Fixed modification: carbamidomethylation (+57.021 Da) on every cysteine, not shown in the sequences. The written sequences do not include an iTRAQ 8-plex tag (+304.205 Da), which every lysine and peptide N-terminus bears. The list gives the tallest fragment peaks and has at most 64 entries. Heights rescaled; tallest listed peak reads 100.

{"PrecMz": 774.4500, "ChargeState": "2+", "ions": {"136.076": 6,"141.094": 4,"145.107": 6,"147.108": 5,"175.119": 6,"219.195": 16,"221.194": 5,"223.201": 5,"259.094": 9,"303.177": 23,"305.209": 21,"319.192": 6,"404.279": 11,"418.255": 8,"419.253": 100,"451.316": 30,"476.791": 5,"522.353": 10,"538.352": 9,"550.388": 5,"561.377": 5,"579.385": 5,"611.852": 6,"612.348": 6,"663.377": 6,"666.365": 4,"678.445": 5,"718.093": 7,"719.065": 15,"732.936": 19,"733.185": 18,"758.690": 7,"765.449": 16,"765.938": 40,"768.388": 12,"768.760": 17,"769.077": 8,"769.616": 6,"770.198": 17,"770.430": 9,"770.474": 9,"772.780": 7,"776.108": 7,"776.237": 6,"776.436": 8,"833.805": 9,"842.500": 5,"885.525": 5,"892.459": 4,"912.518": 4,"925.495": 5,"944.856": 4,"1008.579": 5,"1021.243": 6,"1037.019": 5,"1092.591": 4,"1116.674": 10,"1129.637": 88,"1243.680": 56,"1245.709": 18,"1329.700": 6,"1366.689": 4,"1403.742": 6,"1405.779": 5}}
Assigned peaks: 419.25 (b1); 1129.64 (y9); 765.94 (prec-17^2+); 303.18 (y2); 1245.71 (b8); 765.45 (prec-18^2+); 1116.67 (b7); 175.12 (y1); 663.38 (b3); 885.53 (y7)
Possible sequences: {"NPFLNLLEQR": "90%"}
Monoisotopic mass: 1546.8774 Da | Matched intensity: 39% | From protein: Uncharacterized protein (PHATRDRAFT_49264, B7GA13) | Location: 1899-1908 | Organism: Phaeodactylum tricornutum | Precursor neutral mass: 1546.885 Da

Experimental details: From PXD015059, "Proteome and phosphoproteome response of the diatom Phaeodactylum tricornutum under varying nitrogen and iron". This sample is of Phaeodactylum tricornutum origin. Sample conditions: material: cells. The protein sample was treated with trypsin for digestion. Instrument used: LTQ Orbitrap Velos.